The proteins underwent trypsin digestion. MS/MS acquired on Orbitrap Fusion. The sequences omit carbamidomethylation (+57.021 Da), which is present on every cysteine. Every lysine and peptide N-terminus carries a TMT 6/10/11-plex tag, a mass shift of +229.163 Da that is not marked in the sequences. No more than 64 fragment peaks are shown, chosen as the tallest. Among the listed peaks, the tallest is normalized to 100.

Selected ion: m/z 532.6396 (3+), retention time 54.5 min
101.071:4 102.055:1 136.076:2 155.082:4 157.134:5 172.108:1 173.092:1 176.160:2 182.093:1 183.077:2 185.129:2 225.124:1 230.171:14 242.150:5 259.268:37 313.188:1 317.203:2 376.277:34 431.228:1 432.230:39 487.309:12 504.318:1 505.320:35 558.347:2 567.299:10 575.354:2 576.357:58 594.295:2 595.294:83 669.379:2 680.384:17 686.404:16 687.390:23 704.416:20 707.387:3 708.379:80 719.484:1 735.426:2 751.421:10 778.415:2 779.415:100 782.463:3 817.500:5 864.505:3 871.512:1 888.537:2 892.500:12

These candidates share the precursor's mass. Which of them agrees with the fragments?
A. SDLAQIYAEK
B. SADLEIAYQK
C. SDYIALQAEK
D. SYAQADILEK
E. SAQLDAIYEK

Answer: C, SDYIALQAEK.

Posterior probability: 99%
Ions assigned:
779.415  b5
595.294  b3
708.379  b4
576.357  y3
432.230  b2
505.320  y2
376.277  y1
687.390  y4-NH3
704.416  y4
680.384  a4
686.404  y4-H2O
230.171  tag ion
487.309  y2-H2O
892.500  b6
751.421  a5
567.299  a3
157.134  internal IA-CO
242.150  internal LQ
817.500  y5
101.071  Imm-Q
864.505  a6
185.129  internal IA
136.076  Imm-Y
888.537  y6
317.203  b1
558.347  y3-H2O
313.188  internal ALQ
871.512  y6-NH3
102.055  Imm-E